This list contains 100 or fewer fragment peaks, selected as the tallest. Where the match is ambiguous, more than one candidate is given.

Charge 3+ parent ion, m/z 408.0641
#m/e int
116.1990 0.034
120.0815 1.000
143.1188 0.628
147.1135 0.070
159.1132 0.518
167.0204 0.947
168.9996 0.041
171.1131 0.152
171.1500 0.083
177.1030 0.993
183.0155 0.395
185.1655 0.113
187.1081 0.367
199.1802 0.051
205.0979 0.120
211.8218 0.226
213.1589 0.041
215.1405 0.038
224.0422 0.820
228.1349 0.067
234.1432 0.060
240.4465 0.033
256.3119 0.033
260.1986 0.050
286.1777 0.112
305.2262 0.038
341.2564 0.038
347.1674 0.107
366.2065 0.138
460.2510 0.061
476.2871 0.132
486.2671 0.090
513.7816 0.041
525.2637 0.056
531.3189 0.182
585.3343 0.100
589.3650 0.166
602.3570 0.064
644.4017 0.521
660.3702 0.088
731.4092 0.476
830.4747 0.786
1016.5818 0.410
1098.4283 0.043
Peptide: not identified

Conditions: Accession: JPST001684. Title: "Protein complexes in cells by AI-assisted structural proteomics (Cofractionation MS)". The specimen is from Bacillus subtilis subsp. subtilis str. 168. Sample details: strain: 168. The peptides come from proteins digested with trypsin. Spectrometer: Q Exactive.